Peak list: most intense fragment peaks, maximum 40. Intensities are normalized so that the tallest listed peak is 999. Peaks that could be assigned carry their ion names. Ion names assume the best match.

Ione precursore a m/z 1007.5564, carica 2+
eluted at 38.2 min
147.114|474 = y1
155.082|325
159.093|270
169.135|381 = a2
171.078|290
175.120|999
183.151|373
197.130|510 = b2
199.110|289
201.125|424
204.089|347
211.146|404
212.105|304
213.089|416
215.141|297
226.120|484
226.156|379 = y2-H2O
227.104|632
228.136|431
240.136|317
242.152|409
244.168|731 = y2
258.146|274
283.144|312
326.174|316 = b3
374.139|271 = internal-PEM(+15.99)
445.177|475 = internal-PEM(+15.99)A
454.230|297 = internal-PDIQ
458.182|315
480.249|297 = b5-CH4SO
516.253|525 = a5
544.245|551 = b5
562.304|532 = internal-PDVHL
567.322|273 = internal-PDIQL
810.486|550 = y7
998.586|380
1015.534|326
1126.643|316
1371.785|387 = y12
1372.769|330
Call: VPEM(+15.99)AVPDVHLPDIQLPK
Estimated confidence: 90%
Also possible: n/a
Mods: oxidation on M4
Monoisotopic mass: 2013.0605 Da
Explained intensity: 43%
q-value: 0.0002
Species: Rattus norvegicus
Measured neutral mass: 2013.098 Da

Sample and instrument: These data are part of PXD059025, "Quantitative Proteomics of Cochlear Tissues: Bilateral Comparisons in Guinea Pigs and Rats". Species in the dataset: Rattus norvegicus and Cavia porcellus. Sample conditions: run type: fraction series; material: cochlea (whole tissue); health: healthy; extract: SDS-PAGE in-gel trypsin digest; fraction: gel slice 2. Digested with trypsin. For these measurements the instrument was Q Exactive and fragmentation was done by HCD.